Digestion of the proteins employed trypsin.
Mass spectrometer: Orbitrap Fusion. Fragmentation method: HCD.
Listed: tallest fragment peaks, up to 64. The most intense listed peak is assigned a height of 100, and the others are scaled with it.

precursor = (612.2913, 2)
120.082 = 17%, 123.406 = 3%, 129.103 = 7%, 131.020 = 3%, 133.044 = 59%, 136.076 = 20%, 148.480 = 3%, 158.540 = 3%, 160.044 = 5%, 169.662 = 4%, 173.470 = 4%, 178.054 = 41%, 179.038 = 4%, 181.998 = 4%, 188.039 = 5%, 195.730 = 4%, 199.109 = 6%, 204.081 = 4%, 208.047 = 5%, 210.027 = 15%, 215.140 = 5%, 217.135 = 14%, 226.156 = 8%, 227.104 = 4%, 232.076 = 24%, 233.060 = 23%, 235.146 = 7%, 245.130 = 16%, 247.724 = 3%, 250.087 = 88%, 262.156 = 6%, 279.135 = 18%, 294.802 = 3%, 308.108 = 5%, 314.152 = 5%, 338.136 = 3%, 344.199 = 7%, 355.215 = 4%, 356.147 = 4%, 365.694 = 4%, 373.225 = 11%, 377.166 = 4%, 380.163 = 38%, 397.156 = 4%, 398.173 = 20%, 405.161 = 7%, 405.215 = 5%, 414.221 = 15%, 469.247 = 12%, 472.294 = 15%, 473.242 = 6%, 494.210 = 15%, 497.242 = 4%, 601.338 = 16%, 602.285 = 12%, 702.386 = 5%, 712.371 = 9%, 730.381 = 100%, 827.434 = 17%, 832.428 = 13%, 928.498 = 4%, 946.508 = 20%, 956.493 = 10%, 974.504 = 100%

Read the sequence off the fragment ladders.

The precursor at m/z 612.2913 with charge 2+ has a neutral mass of 1222.568 Da.

The y-ion series, read from the C-terminus, with a start of 19.018 (water plus a proton):
y2 250.087: +231.069 = possibly A + C(+57.02)
y3 397.156: +147.069 = F
y4 494.210: +97.054 = P
Delta mass, final y ion to intact peptide (MH+): 729.37 = an unassigned stretch

b series, read from the N-terminus, starting from a proton (1.007):
b2 226.156: +225.149 = possibly K + P
b3 373.225: +147.069 = F
b4 472.294: +99.069 = V
b5 601.338: +129.044 = E
b6 730.381: +129.043 = E
b7 827.434: +97.053 = P
b8 974.504: +147.070 = F
From: last b ion; to: whole peptide (MH+ - H2O); difference: 231.06 = possibly A + C(+57.02)

Reading, N- to C-terminus: [225.149 Da]FVEEPF[231.069 Da] (unresolved stretches are given as masses).

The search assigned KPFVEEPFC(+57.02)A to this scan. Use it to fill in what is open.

225.149 Da is KP, whose residues add up to 225.148.
231.069 Da is C(+57.02)A, whose residues add up to 231.068.
Peptide mass: 1222.569 Da (calculated).

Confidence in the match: almost certain, 99%
Ions assigned:
120.082,imm F
133.044,imm C(cam)
199.109,EP-CO internal
217.135,PF-CO internal
226.156,b2
227.104,EP internal
232.076,y2-H2O
245.130,PF internal
250.087,y2
308.108,FC(+57.02) internal
338.136,EEP-H2O internal
344.199,PFV internal
355.215,b3-H2O
356.147,EEP internal
365.694,b6^2+
373.225,b3
397.156,y3
405.161,PFC(+57.02) internal
405.215,b7-H2O^2+
414.221,b7^2+
472.294,b4
473.242,PFVE internal
494.210,y4
601.338,b5
602.285,PFVEE internal
702.386,a6
712.371,b6-H2O
730.381,b6
827.434,b7
946.508,a8
956.493,b8-H2O
974.504,b8